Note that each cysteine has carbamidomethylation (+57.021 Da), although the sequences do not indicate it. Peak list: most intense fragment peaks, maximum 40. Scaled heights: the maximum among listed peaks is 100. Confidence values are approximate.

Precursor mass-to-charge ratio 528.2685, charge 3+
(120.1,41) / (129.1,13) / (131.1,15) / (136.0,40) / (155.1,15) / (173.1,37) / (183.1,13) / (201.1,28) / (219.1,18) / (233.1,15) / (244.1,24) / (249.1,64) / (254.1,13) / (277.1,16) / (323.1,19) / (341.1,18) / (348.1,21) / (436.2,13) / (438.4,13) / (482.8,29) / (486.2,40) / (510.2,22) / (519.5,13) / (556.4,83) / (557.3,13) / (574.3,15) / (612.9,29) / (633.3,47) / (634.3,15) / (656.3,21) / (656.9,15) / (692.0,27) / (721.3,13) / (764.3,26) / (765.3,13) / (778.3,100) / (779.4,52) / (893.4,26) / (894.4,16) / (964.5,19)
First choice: EAASLFAEMFGGKPK
Estimated confidence: confident
Mods: none
Molecular formula: C72H111N17O21S
Calculated monoisotopic mass: 1581.7861 Da
Share of listed intensity explained: 54%
Bonds covered: 9 of 14
Protein match: G-protein coupled receptor-associated sorting protein 1 (Gprasp1, Q5U4C1)
Residues: 1033-1047
Taxon: Mus musculus
Precursor neutral mass: 1581.784 Da
Peak identities:
ion	m/z
y10²⁺	556.4
y6	633.3
imm(F)	120.1
y5	486.2
a2	173.1
y11²⁺	612.9
y9²⁺	482.8
b2	201.1
y13²⁺	692.0
y8	893.4
y7	764.3
y2 or a3	244.1
y12²⁺	656.3
y9	964.5
b4-H2O	341.1
y8 isotope	894.4
y6 isotope	634.3
b3-H2O	254.1
y1-H2O	129.1
b2-H2O	183.1
y7 isotope	765.3

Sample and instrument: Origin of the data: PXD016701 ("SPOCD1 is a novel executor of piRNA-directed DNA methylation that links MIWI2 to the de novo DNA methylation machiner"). Sample from Mus musculus. Experimental condition: material: foetal testis; time: embryonic day 16.5; genotype: Spocd1 HA-tagged (Spocd1HA/+); treatment: benzonase; extract: anti-HA immunoprecipitation. Digest: trypsin. The instrument in this experiment was Orbitrap Fusion Lumos; ions were fragmented by HCD. The fragment scans are low resolution (about ±0.5 m/z).